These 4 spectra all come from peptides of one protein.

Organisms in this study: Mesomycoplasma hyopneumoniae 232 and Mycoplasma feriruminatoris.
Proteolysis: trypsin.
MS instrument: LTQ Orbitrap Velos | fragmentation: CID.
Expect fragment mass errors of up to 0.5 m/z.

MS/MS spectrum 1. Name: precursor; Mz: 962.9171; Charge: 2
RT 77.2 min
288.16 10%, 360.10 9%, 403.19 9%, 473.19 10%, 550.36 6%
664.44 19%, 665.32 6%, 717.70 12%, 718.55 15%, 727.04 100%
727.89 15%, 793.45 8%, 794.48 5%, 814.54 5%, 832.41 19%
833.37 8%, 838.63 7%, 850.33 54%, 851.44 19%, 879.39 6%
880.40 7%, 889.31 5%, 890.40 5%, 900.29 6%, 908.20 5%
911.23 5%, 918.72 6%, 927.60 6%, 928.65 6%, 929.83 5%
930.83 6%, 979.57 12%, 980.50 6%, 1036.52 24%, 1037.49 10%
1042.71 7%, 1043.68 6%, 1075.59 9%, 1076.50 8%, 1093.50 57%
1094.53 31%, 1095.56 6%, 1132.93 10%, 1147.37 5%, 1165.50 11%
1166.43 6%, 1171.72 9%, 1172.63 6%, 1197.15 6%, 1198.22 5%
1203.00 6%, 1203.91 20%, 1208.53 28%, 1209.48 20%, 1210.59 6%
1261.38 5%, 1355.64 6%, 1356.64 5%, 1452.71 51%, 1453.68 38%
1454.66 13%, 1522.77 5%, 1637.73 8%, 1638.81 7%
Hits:
* IDDEPFDGGEGENFDLR (confidence 99%)
Fragment ions: 288.16: y2 | 403.19: y3 | 550.36: y4 | 664.44: y5 | 793.45: y6 | 850.33: y7 | 979.57: y8 | 1036.52: y9 | 1093.50: y10 | 1208.53: y11 | 1355.64: y12 | 1452.71: y13 | 727.04: y13++ | 473.19: b4 | 832.41: b7 | 889.31: b8 | 1075.59: b10 | 1261.38: b12 | 1522.77: b14 | 1637.73: b15 | 814.54: b7-H2O | 665.32: y5 13C | 794.48: y6 13C | 851.44: y7 13C | 980.50: y8 13C | 1037.49: y9 13C | 1094.53: y10 13C | 1209.48: y11 13C | 1356.64: y12 13C | 1453.68: y13 13C | 1638.81: b15 13C

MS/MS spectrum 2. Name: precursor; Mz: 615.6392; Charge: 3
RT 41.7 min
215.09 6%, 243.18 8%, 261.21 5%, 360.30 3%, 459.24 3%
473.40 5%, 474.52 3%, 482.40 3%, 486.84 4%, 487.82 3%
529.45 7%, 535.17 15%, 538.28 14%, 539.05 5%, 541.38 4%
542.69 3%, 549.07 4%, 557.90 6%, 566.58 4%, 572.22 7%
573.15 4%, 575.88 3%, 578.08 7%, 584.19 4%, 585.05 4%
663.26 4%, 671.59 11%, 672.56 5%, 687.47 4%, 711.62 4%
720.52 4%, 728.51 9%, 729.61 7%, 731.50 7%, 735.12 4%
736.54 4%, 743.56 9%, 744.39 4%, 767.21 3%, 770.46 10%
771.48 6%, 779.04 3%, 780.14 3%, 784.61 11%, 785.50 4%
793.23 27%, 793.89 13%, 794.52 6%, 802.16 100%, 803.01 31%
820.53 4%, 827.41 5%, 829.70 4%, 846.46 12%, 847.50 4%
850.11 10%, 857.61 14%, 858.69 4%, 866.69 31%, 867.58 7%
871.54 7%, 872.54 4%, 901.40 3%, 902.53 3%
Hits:
* IEFNHETKDEEIVNK (confidence 99%)
Fragment ions: 261.21: y2 | 360.30: y3 | 473.40: y4 | 731.50: y6 | 846.46: y7 | 538.28: y9++ | 671.59: y11++ | 728.51: y12++ | 802.16: y13++ | 535.17: y13+++ | 866.69: y14++ | 243.18: b2 | 770.46: b6 | 871.54: b7 | 557.90: b9++ | 743.56: b12++ | 850.11: b14++ | 857.61: y14-H2O++ | 793.23: b13++ or y13-H2O++ | 771.48: b6 13C | 847.50: y7 13C | 872.54: b7 13C

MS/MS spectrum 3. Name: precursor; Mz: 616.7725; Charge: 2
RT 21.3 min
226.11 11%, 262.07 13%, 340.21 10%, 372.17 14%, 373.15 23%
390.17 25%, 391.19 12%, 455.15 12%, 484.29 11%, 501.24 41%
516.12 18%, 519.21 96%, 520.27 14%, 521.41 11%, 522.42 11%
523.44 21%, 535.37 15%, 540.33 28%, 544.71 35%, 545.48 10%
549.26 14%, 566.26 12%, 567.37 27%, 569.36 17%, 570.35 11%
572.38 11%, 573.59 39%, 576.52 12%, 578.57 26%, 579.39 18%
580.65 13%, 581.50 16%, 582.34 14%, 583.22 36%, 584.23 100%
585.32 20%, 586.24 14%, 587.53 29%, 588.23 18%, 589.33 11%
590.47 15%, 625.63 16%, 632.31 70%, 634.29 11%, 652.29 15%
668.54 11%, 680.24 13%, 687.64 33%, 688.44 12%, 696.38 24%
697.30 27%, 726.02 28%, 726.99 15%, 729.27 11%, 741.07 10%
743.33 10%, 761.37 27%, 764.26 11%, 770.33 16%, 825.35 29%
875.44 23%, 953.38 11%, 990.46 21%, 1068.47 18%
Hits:
* QNDNEIEQDK (confidence 99%)
Fragment ions: 262.07: y2 | 390.17: y3 | 519.21: y4 | 632.31: y5 | 761.37: y6 | 875.44: y7 | 990.46: y8 | 373.15: y3-NH3 | 501.24: y4-H2O | 743.33: y6-H2O | 226.11: b2-NH3 | 340.21: b3-H2O | 455.15: b4-NH3 | 583.22: b5-H2O | 584.23: b5-NH3 | 696.38: b6-H2O | 697.30: b6-NH3 | 825.35: b7-H2O | 953.38: b8-H2O | 1068.47: b9-H2O | 372.17: y3-H2O or y6-H2O++ | 520.27: y4 13C | 585.32: b5-NH3 13C

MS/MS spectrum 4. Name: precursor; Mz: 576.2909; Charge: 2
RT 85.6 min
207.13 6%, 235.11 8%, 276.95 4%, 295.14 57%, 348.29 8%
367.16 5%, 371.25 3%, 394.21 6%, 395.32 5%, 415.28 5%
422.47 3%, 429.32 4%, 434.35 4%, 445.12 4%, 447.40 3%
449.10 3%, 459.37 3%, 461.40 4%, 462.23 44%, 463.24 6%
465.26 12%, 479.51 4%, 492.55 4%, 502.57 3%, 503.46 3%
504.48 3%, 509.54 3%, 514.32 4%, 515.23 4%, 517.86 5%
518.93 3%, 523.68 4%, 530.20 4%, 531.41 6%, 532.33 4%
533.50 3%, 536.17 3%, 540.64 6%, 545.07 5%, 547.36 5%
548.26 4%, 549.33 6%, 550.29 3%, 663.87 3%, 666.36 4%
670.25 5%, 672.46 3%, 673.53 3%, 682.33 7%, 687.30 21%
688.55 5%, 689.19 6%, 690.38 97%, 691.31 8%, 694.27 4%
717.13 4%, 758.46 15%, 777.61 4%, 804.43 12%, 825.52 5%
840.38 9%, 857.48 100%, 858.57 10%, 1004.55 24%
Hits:
* AYLNPQAVFE (confidence 99%)
Fragment ions: 295.14: y2 | 394.21: y3 | 465.26: y4 | 690.38: y6 | 804.43: y7 | 235.11: b2 | 348.29: b3 | 462.23: b4 | 687.30: b6 | 758.46: b7 | 857.48: b8 | 1004.55: b9 | 670.25: b6-NH3 | 840.38: b8-NH3 | 207.13: a2 | 434.35: a4 | 463.24: b4 13C | 691.31: y6 13C | 858.57: b8 13C

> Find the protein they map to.
Trigger factor (tig, Q601G9, Mesomycoplasma hyopneumoniae).

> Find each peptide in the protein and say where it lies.
AYLNPQAVFE (56-65), IDDEPFDGGEGENFDLR (174-190), IEFNHETKDEEIVNK (421-435), QNDNEIEQDK (437-446).

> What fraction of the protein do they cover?
The sequence coverage is 52 of 465 residues, equal to 11%.